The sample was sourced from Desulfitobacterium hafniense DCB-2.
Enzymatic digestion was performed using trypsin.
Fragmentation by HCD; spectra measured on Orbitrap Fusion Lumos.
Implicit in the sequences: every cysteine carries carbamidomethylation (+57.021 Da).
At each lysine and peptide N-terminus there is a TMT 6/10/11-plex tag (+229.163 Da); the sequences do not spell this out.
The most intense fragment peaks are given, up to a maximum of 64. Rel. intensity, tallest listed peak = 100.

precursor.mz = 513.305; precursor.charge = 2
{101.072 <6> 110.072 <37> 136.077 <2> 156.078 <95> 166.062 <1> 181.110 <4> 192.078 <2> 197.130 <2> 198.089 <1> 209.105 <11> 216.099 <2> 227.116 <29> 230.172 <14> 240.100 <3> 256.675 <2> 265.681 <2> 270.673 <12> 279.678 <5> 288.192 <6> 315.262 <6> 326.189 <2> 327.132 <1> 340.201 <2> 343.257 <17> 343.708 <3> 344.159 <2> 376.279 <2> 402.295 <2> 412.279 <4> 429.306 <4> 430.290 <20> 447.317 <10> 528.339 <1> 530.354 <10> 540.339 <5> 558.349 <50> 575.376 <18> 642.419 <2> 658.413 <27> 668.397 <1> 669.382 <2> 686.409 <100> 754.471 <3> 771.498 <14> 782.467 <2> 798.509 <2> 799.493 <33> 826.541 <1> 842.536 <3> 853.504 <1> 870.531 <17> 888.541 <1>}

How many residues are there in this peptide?
It contains 7 residues.

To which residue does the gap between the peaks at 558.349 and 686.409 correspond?
The peaks are 128.060 apart, matching glutamine (Q) with residue mass 128.059.

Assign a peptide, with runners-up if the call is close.
LSQQIAH, probability 99%

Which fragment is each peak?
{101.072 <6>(imm(Q)) 110.072 <37>(imm(H)) 136.077 <2>(?) 156.078 <95>(y(1)) 166.062 <1>(?) 181.110 <4>(?) 192.078 <2>(?) 197.130 <2>(?) 198.089 <1>(internal-SQ-H2O) 209.105 <11>(y(2)-H2O) 216.099 <2>(internal-SQ) 227.116 <29>(y(2)) 230.172 <14>(intact tag) 240.100 <3>(?) 256.675 <2>(?) 265.681 <2>(?) 270.673 <12>(?) 279.678 <5>(?) 288.192 <6>(?) 315.262 <6>(a(1)) 326.189 <2>(?) 327.132 <1>(?) 340.201 <2>(y(3)) 343.257 <17>(b(1)) 343.708 <3>(?) 344.159 <2>(internal-SQQ) 376.279 <2>(?) 402.295 <2>(a(2)) 412.279 <4>(b(2)-H2O) 429.306 <4>(?) 430.290 <20>(b(2)) 447.317 <10>(?) 528.339 <1>(?) 530.354 <10>(a(3)) 540.339 <5>(b(3)-H2O) 558.349 <50>(b(3)) 575.376 <18>(?) 642.419 <2>(?) 658.413 <27>(a(4)) 668.397 <1>(b(4)-H2O) 669.382 <2>(b(4)-NH3) 686.409 <100>(b(4)) 754.471 <3>(?) 771.498 <14>(a(5)) 782.467 <2>(b(5)-NH3) 798.509 <2>(?) 799.493 <33>(b(5)) 826.541 <1>(?) 842.536 <3>(a(6)) 853.504 <1>(b(6)-NH3) 870.531 <17>(b(6)) 888.541 <1>(?)}

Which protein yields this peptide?
Serine/threonine protein kinase (Dhaf_2036, B8FRF8), residues 670 to 676.